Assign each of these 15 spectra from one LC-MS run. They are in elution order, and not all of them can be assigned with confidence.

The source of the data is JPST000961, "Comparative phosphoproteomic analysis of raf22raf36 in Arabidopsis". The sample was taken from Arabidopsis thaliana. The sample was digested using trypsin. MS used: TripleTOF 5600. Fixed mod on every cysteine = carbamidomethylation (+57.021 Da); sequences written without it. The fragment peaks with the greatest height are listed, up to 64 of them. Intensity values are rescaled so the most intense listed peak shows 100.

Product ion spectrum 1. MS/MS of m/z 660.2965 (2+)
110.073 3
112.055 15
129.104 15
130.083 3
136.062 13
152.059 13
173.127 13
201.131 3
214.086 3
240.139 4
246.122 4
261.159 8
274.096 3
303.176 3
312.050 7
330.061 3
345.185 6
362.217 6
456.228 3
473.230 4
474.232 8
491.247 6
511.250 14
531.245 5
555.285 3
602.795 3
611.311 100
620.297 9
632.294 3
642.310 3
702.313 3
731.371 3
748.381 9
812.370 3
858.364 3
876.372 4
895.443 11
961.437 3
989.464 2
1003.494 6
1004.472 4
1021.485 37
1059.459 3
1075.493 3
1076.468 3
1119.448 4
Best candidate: SLGS[Phospho]FKEETNK
Probability: 65%
Could also be: S[Phospho]LGSFKEETNK (35%)
Peak assignments for the first candidate: 261.159 [y2 +NK]; 491.247 [y4 +ET]; 620.297 [y5 +E]; 748.381 [y6 +K]; 895.443 [y7 +F]; 1059.459 [b9]; 129.104 [y1-H2O]; 345.185 [y3-NH3]; 473.230 [y4-H2O]; 1021.485 [y9-H3PO4]; 511.250 [y9-H3PO4^2]; 240.139 [b3-H2O]; 474.232 [b5-H3PO4]; 731.371 [b7-H3PO4]; 1075.493 [b10-H3PO4]; 173.127 [a2]; 611.311 [precursor-H3PO4^2]

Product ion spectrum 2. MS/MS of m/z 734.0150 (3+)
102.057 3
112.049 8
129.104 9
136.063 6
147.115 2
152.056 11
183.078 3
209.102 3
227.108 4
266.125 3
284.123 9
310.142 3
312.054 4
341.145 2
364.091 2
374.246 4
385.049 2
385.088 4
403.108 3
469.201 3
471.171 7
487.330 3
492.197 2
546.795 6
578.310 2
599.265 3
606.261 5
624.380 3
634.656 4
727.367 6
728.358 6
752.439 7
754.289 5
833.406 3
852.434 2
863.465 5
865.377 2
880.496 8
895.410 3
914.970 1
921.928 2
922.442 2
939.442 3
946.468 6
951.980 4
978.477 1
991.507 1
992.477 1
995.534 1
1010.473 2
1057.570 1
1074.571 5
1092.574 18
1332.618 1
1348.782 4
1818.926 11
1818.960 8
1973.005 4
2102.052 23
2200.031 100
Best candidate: [Acetyl]-S[Phospho]ATPEEDKKPDQGAHINLK
Probability: 70%
Could also be: [Acetyl]-SAT[Phospho]PEEDKKPDQGAHINLK (30%)
Source protein: Small ubiquitin-related modifier 2 (SUMO2, Q9FLP6)
Peak assignments for the first candidate: 147.115 [y1 +K]; 374.246 [y3 +NL]; 487.330 [y4 +I]; 624.380 [y5 +H]; 752.439 [y7 +GA]; 880.496 [y8 +Q]; 995.534 [y9 +D]; 1092.574 [y10 +P]; 546.795 [y10^2]; 1348.782 [y12 +KK]; 1818.926 [y16]; 129.104 [y1-H2O]; 863.465 [y8-NH3]; 1074.571 [y10-H2O]; 852.434 [y15-H2O^2]; 951.980 [y17-NH3^2]; 1973.005 [y18-H2O]; 183.078 [b2-H3PO4]; 284.123 [b3-H3PO4]; 364.091 [b3-H2O]; 754.289 [b7-H3PO4]; 1010.473 [b9-H3PO4]; 921.928 [b17-H3PO4^2]; 978.477 [b18-H3PO4^2]; 2200.031 [precursor]; 266.125 [internal GAH]; 341.145 [internal PDQ]; 471.171 [internal PEED]; 599.265 [internal PEEDK]; 606.261 [internal PDQGAH]; 727.367 [internal PEEDKK]; 102.057 [immonium E]

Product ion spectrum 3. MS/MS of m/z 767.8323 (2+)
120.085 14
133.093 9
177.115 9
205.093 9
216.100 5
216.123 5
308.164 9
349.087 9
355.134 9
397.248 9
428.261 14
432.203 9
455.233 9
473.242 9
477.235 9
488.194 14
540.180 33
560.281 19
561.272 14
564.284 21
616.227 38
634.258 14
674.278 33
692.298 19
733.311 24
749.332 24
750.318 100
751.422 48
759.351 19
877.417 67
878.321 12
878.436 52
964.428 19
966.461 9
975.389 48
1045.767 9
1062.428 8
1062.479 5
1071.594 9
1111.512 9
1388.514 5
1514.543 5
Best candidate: [Gln->pyro-Glu]-QLTFSPS[Phospho]FSSQSR
Probability: 75%
Could also be: [Gln->pyro-Glu]-QLTFSPSFS[Phospho]SQSR (5%)
Peak assignments for the first candidate: 477.235 [y4]; 564.284 [y5 +S]; 975.389 [y8 +PS[Phospho]F]; 488.194 [y8^2]; 1062.428 [y9 +S]; 473.242 [b4]; 560.281 [b5 +S]; 877.417 [y8-H3PO4]; 1111.512 [y10-H3PO4]; 308.164 [b3-H2O]; 455.233 [b4-H2O]

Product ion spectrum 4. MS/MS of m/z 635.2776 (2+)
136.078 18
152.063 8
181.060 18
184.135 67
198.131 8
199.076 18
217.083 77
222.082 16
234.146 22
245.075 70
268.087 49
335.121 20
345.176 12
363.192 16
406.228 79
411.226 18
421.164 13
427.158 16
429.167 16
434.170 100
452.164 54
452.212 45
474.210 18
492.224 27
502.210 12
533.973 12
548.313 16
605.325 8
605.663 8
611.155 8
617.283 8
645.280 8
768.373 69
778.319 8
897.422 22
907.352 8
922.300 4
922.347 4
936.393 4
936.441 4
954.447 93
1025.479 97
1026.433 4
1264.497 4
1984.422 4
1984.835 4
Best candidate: DEAGEYLEESK
Probability: 99%
Could also be: none found
PTMs: none
Backbone bonds with an ion: 8 of 10
Peak assignments: 234.146 [y2 +SK]; 363.192 [y3 +E]; 492.224 [y4 +E]; 605.325 [y5 +L]; 768.373 [y6 +Y]; 897.422 [y7 +E]; 954.447 [y8 +G]; 1025.479 [y9 +A]; 245.075 [b2 +DE]; 778.319 [b7]; 907.352 [b8 +E]; 345.176 [y3-H2O]; 936.441 [y8-H2O]; 217.083 [a2]; 136.078 [immonium Y]

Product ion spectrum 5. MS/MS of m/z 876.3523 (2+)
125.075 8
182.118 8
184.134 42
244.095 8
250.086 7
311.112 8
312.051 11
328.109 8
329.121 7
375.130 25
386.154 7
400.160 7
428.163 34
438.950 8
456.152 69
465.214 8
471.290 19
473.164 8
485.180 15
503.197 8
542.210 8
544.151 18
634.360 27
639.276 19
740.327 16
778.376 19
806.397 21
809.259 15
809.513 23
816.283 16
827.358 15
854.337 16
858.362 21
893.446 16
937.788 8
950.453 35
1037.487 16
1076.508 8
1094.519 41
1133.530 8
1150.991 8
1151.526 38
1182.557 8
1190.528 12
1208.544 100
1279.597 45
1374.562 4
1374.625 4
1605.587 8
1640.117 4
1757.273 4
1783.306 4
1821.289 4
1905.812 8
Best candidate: SSS[Phospho]MAGGGSGSGDYGGPIK
Probability: 60%
Could also be: SS[Phospho]SMAGGGSGSGDYGGPIK (25%); S[Phospho]SSMAGGGSGSGDYGGPIK (10%)
Peak assignments for the first candidate: 471.290 [y5]; 634.360 [y6 +Y]; 806.397 [y8 +GD]; 893.446 [y9 +S]; 950.453 [y10 +G]; 1037.487 [y11 +S]; 1094.519 [y12 +G]; 1151.526 [y13 +G]; 1208.544 [y14 +G]; 1279.597 [y15 +A]; 544.151 [b5]; 1605.587 [b18]; 1076.508 [y12-H2O]; 1133.530 [y13-H2O]; 1190.528 [y14-H2O]; 740.327 [y17-H3PO4^2]; 244.095 [b3-H3PO4]; 375.130 [b4-H3PO4]; 503.197 [b6-H3PO4]; 827.358 [precursor-H3PO4^2]

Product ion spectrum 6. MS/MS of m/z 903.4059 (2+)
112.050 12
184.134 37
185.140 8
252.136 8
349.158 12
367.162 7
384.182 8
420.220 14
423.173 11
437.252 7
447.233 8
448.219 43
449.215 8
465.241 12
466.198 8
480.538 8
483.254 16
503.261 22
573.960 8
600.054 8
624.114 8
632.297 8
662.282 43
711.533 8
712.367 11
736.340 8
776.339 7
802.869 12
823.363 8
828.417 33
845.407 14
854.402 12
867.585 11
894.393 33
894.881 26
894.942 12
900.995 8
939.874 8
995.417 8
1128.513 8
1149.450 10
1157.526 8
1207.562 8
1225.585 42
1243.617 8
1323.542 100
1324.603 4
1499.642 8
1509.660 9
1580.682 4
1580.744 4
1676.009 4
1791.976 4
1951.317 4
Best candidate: QPASVPGSSS[Phospho]PVENVDR
Probability: 98%
Could also be: none found
PTMs: phosphorylation on S10
Backbone bonds with an ion: 8 of 16
Peak assignments: 503.261 [y4]; 632.297 [y5 +E]; 828.417 [y7 +PV]; 995.417 [y8 +S[Phospho]]; 1323.542 [y12]; 662.282 [y12^2]; 1509.660 [y14 +SV]; 1580.682 [y15 +A]; 384.182 [b4]; 483.254 [b5 +V]; 1128.513 [y11-H3PO4]; 1225.585 [y12-H3PO4]; 367.162 [b4-NH3]; 465.241 [b5-H2O]; 1499.642 [b15-NH3]; 854.402 [precursor-H3PO4^2]; 894.393 [precursor-H2O^2]; 894.881 [precursor-NH3^2]

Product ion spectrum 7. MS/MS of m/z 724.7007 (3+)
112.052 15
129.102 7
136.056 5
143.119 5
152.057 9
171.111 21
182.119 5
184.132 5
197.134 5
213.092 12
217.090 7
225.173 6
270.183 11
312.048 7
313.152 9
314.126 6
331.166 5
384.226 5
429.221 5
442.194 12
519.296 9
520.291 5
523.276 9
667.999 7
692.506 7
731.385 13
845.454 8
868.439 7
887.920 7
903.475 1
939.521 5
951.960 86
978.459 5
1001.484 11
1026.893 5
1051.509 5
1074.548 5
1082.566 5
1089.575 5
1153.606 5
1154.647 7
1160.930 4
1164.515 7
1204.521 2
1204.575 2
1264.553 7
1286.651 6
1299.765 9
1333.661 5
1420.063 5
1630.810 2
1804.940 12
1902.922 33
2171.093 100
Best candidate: VAVPDTQPLSNPPRT[Phospho]PM[Oxidation]KK
Probability: 45%
Could also be: VAVPDTQPLS[Phospho]NPPRTPM[Oxidation]KK (15%)
Peak assignments for the first candidate: 519.296 [y4]; 1902.922 [y16]; 951.960 [y16^2]; 1001.484 [y17^2 +V]; 667.999 [y17^3]; 171.111 [b2 +VA]; 270.183 [b3 +V]; 129.102 [y1-H2O]; 1153.606 [y10-H3PO4]; 1804.940 [y16-H3PO4]; 143.119 [a2]; 442.194 [internal PDTQ]

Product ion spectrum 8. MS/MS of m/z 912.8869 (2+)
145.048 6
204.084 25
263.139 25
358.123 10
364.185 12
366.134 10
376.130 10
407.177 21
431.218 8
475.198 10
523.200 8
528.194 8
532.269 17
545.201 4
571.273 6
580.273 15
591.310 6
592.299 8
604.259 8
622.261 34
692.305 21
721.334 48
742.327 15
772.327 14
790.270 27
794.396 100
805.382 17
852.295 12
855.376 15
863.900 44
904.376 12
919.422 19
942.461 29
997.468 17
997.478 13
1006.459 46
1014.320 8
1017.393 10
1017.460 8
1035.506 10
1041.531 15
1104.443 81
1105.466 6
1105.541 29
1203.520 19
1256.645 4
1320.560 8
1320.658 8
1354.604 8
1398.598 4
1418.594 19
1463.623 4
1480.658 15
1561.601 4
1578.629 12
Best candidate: VFCSQVSNLST[Phospho]EM[Oxidation]AR
Probability: 55%
Could also be: VFCSQVSNLS[Phospho]TEM[Oxidation]AR (45%)
Peak assignments for the first candidate: 790.270 [y6]; 1017.393 [y8 +NL]; 1104.443 [y9 +S]; 1203.520 [y10 +V]; 1418.594 [y12 +SQ]; 1578.629 [y13 +C]; 407.177 [b3 +VFC]; 622.261 [b5 +SQ]; 721.334 [b6 +V]; 1035.506 [b9 +SNL]; 692.305 [y6-H3PO4]; 805.382 [y7-H3PO4]; 919.422 [y8-H3PO4]; 1006.459 [y9-H3PO4]; 1105.541 [y10-H3PO4]; 1354.604 [y12-CH4SO]; 1480.658 [y13-H3PO4]; 604.259 [b5-H2O]; 1561.601 [b13-H2O]; 863.900 [precursor-H3PO4^2]; 904.376 [precursor-NH3^2]; 376.130 [internal CSQ]; 475.198 [internal CSQV]; 523.200 [internal FCSQ]

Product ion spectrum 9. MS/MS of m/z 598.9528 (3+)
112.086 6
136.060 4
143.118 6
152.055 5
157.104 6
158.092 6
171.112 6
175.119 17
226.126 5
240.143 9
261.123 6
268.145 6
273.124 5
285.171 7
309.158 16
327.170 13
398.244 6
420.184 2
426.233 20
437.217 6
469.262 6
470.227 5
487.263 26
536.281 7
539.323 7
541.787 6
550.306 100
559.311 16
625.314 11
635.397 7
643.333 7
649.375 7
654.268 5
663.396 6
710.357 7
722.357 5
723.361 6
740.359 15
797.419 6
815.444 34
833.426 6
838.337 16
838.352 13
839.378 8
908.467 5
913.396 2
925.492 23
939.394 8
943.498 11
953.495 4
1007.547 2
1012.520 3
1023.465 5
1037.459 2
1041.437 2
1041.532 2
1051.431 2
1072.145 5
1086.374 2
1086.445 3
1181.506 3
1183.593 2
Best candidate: VAPTQVLM[Oxidation]TPSS[Phospho]PQSR
Probability: 85%
Could also be: none found
PTMs: oxidation on M8 and phosphorylation on S12
Backbone bonds with an ion: 7 of 15
Peak assignments: 175.119 [y1 +R]; 487.263 [y4 +PQS]; 654.268 [y5 +S[Phospho]]; 838.352 [y7 +PS]; 939.394 [y8 +T]; 1086.445 [y9 +M[Oxidation]]; 171.112 [b2 +VA]; 158.092 [y1-NH3]; 470.227 [y4-NH3]; 740.359 [y7-H3PO4]; 1181.506 [y10-H2O]; 839.378 [y15-H2O^2]; 143.118 [a2]; 426.233 [internal PTQV]; 539.323 [internal PTQVL]; 112.086 [immonium R-NH3]

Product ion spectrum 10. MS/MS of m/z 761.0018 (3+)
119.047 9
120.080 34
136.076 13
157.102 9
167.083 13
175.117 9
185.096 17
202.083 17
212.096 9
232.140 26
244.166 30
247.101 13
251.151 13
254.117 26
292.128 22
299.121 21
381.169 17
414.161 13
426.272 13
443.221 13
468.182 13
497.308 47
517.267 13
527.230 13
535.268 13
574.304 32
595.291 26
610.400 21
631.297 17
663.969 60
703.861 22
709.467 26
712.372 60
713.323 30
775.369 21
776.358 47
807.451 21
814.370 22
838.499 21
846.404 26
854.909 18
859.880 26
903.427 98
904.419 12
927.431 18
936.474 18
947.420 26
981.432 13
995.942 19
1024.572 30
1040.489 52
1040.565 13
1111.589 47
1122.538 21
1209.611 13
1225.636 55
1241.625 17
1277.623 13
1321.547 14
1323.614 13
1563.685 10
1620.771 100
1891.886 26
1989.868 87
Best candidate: SGFPSSPS[Phospho]VDSLHGASNGVADGR
Probability: 50%
Could also be: SGFPSSPSVDS[Phospho]LHGASNGVADGR (35%)
Peak assignments for the first candidate: 175.117 [y1 +R]; 232.140 [y2 +G]; 517.267 [y5 +VAD]; 574.304 [y6 +G]; 775.369 [y8 +SN]; 846.404 [y9 +A]; 903.427 [y10 +G]; 1040.489 [y11 +H]; 859.880 [y17^2]; 1989.868 [y20 +PSS]; 292.128 [b3 +SGF]; 1620.771 [y17-H3PO4]; 1891.886 [y20-H3PO4]; 120.080 [immonium F]

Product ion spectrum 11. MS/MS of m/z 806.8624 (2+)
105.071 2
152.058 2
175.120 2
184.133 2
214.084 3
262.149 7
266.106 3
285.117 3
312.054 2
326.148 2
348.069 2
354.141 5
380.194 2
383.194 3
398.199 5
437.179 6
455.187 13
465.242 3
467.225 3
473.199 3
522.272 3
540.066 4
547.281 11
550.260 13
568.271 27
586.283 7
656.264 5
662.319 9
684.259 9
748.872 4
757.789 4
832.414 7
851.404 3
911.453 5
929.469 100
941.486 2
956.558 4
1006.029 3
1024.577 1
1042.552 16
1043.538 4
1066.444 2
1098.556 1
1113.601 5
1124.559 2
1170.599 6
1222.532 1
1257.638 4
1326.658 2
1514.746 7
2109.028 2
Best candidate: TSS[Phospho]SGALPGIDGVESR
Probability: 35%
Could also be: TS[Phospho]SSGALPGIDGVESR (35%); T[Phospho]SSSGALPGIDGVESR (30%)
Peak assignments for the first candidate: 175.120 [y1 +R]; 262.149 [y2 +S]; 547.281 [y5 +GVE]; 662.319 [y6 +D]; 832.414 [y8 +GI]; 929.469 [y9 +P]; 465.242 [y9^2]; 1042.552 [y10 +L]; 1113.601 [y11 +A]; 1170.599 [y12 +G]; 1257.638 [y13 +S]; 684.259 [b7]; 1066.444 [b11]; 1222.532 [b13 +GV]; 911.453 [y9-H2O]; 1326.658 [y14-H3PO4]; 473.199 [b6-H3PO4]; 586.283 [b7-H3PO4]; 1124.559 [b13-H3PO4]; 656.264 [a7]; 383.194 [internal PGID]

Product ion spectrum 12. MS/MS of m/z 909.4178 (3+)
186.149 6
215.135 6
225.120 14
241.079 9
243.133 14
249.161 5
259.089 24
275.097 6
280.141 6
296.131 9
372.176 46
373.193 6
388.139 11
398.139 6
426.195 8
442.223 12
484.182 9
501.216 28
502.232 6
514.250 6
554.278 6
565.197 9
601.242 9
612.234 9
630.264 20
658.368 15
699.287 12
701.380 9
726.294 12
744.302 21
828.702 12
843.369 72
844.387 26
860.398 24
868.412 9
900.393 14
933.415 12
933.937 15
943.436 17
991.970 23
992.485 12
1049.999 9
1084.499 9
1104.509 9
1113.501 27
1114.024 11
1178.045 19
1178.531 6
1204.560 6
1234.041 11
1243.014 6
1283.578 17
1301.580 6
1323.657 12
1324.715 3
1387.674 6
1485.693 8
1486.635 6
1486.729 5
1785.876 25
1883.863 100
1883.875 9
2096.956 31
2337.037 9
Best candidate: [Acetyl]-SIEEENVPTTVDSGAADTTVKS[Phospho]PEK
Probability: 98%
Could also be: none found
PTMs: acetylation on the N-terminus and phosphorylation on S22
Backbone bonds with an ion: 9 of 24
Peak assignments: 868.412 [y7]; 1084.499 [y9 +DT]; 1283.578 [y12 +GAA]; 1883.863 [y18]; 991.970 [y19^2 +V]; 2096.956 [y20 +N]; 1113.501 [y21^2 +E]; 1178.045 [y22^2 +E]; 828.702 [y23^3 +E]; 243.133 [b2 +[Acetyl]-SI]; 372.176 [b3 +E]; 501.216 [b4 +E]; 630.264 [b5 +E]; 744.302 [b6 +N]; 843.369 [b7 +V]; 442.223 [y4-H3PO4]; 426.195 [y7-NH3^2]; 1387.674 [y14-H3PO4]; 1486.729 [y15-H3PO4]; 1785.876 [y18-H3PO4]; 933.415 [y18-H2O^2]; 933.937 [y18-NH3^2]; 1104.509 [y21-H2O^2]; 1234.041 [y23-NH3^2]; 225.120 [b2-H2O]; 726.294 [b6-H2O]; 2337.037 [b22-NH3]; 215.135 [a2]; 241.079 [internal EE-H2O]; 259.089 [internal EE]; 514.250 [internal PTTVD]

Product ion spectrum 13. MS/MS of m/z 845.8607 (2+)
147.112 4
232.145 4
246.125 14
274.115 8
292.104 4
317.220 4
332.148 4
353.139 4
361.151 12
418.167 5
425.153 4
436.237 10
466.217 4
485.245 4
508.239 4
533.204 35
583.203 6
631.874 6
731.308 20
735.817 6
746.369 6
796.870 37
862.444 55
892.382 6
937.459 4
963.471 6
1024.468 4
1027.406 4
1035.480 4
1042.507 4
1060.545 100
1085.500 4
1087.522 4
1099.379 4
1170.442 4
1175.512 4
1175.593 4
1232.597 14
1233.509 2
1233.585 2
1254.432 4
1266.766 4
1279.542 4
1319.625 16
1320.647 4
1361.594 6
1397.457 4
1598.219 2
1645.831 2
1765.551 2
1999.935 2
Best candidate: GS[Phospho]FSGDPTPSEIGFGR
Probability: 95%
Could also be: none found
PTMs: phosphorylation on S2
Backbone bonds with an ion: 6 of 15
Peak assignments: 232.145 [y2 +GR]; 436.237 [y4 +GF]; 862.444 [y8]; 1060.545 [y10 +PT]; 1232.597 [y12 +GD]; 1319.625 [y13 +S]; 274.115 [b3-H3PO4]; 361.151 [b4-H3PO4]; 418.167 [b5-H3PO4]; 533.204 [b6-H3PO4]; 731.308 [b8-H3PO4]; 1361.594 [b14-H3PO4]; 796.870 [precursor-H3PO4^2]

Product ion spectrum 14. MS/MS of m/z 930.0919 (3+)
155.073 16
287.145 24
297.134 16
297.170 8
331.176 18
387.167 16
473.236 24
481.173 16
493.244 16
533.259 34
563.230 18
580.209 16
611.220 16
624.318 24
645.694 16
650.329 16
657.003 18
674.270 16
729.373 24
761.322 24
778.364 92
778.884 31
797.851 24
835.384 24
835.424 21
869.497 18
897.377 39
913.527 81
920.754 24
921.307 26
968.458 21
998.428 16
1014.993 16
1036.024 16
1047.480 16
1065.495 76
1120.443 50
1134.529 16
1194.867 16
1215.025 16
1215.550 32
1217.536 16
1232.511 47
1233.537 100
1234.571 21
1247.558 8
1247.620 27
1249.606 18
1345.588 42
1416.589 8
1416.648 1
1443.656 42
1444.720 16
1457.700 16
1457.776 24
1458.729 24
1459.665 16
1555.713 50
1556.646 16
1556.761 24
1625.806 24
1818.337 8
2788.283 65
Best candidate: NSENSAASSASNLPILS[Phospho]PSSSGSLSSEK
Probability: 85%
Could also be: none found
PTMs: phosphorylation on S17
Backbone bonds with an ion: 8 of 27
Peak assignments: 650.329 [y6]; 968.458 [y10]; 1065.495 [y11 +P]; 533.259 [y11^2]; 1232.511 [y12 +S[Phospho]]; 1345.588 [y13 +L]; 1555.713 [y15 +PI]; 778.364 [y15^2]; 674.270 [b7]; 1120.443 [b12]; 1233.537 [b13 +L]; 1443.656 [b15 +PI]; 1556.761 [b16 +L]; 1047.480 [y11-H2O]; 1134.529 [y12-H3PO4]; 1247.620 [y13-H3PO4]; 624.318 [y13-H3PO4^2]; 1457.776 [y15-H3PO4]; 729.373 [y15-H3PO4^2]; 1625.806 [b17-H3PO4]

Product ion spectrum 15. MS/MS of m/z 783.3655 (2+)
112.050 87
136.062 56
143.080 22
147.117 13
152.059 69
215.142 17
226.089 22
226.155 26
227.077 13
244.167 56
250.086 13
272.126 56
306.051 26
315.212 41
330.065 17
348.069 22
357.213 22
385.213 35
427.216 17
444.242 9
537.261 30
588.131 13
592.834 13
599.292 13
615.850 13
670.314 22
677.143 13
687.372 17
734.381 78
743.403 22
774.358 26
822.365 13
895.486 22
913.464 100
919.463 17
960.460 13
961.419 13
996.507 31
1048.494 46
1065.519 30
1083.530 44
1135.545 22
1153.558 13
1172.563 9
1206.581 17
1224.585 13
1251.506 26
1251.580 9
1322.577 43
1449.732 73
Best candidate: AAEIST[Phospho]PERTDAPK
Probability: 95%
Could also be: none found
PTMs: phosphorylation on T6
Backbone bonds with an ion: 7 of 13
Peak assignments: 244.167 [y2 +PK]; 687.372 [y6]; 913.464 [y8 +PE]; 143.080 [b2 +AA]; 272.126 [b3 +E]; 385.213 [b4 +I]; 1251.506 [b11]; 1322.577 [b12 +A]; 226.155 [y2-H2O]; 996.507 [y9-H3PO4]; 1083.530 [y10-H3PO4]; 1153.558 [b11-H3PO4]; 1224.585 [b12-H3PO4]; 357.213 [a4]; 734.381 [precursor-H3PO4^2]; 774.358 [precursor-H2O^2]; 670.314 [internal PERTDA]